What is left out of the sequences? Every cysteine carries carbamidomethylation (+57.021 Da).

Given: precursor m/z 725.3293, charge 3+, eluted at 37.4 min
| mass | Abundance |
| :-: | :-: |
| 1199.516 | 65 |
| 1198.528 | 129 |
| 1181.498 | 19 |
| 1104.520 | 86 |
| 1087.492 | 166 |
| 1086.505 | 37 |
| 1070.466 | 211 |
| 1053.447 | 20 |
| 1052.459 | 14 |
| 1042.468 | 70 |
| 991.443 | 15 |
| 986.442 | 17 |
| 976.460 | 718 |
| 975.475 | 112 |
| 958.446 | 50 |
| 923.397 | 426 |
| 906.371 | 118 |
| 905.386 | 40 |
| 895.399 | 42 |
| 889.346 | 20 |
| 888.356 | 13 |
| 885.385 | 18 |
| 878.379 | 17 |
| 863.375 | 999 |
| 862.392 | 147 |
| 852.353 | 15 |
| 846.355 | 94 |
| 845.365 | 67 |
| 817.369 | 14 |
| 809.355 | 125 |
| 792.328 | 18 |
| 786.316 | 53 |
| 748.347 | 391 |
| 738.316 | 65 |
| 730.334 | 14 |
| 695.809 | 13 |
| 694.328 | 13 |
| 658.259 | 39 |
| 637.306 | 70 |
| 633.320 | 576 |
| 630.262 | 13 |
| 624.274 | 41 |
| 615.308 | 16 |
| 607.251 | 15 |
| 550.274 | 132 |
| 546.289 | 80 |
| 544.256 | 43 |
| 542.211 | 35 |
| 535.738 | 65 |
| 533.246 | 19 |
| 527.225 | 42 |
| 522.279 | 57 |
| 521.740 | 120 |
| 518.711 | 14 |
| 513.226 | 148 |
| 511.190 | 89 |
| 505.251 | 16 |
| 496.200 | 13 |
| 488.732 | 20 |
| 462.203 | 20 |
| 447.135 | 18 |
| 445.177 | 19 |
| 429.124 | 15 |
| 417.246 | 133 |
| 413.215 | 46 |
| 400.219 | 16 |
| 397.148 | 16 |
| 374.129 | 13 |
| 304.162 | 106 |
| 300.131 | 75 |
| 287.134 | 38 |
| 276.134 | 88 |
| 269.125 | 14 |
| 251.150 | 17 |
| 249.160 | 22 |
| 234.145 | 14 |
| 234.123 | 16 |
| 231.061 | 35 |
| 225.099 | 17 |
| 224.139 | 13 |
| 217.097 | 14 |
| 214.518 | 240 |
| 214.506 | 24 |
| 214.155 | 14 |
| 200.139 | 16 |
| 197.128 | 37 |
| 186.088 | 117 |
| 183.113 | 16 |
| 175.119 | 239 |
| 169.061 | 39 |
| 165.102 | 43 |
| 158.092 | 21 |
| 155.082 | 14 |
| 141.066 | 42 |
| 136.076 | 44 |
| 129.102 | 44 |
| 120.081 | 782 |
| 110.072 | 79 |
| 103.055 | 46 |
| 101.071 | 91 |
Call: ANNLHSGDNFQLN(+0.98)DSEIER
Estimated probability: 99%
Monoisotopic mass: 2172.9672 Da | Mass error: -0.5 ppm | Explained intensity: 79% | Bonds covered: 17 of 18 | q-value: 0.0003 | Species: Homo sapiens | Stretches of unproven order: A1-N2
Assigned peaks:
- imm. Q, 101.071
- imm. H, 110.072
- imm. F, 120.081
- a2, 158.092
- b2-NH3, 169.061
- y1, 175.119
- b2, 186.088
- internal HS, 225.099
- internal N(+0.98)D, 231.061
- internal LH, 251.150
- internal FQ, 276.134
- y2-NH3, 287.134
- b3, 300.131
- y2, 304.162
- internal SGDN, 374.129
- internal HSGD, 397.148
- y3-NH3, 400.219
- b4, 413.215
- y3, 417.246
- internal N(+0.98)DSE, 447.135
- b9(2+), 462.203
- y8(2+), 488.732
- a5, 522.279
- b10-NH3(2+), 527.225
- b5-NH3, 533.246
- b10(2+), 535.738
- y4, 546.289
- b5, 550.274
- y5-H2O, 615.308
- y5, 633.320
- b6, 637.306
- b7, 694.328
- y6-H2O, 730.334
- y6, 748.347
- b8-NH3, 792.328
- b8, 809.355
- y7-H2O, 845.365
- y7-NH3, 846.355
- y7, 863.375
- a9, 895.399
- b9-H2O, 905.386
- b9-NH3, 906.371
- b9, 923.397
- y8-H2O, 958.446
- y8, 976.460
- y17-NH3(2+), 986.442
- a10, 1042.468
- b10-H2O, 1052.459
- b10-NH3, 1053.447
- b10, 1070.466
- y9-H2O, 1086.505
- y9-NH3, 1087.492
- y9, 1104.520
- b11-NH3, 1181.498
- b11, 1198.528

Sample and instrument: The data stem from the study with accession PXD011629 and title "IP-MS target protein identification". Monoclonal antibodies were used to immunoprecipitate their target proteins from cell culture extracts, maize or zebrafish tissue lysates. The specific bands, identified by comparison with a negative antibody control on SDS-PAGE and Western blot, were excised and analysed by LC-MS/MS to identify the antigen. Conditions of this sample: material: SDS-PAGE gel band of immunoprecipitate; treatment: immunoprecipitation with monoclonal antibody; extract: antibody pull-down, in-gel digest. Proteins were proteolysed with trypsin. Fragment ions were generated by HCD.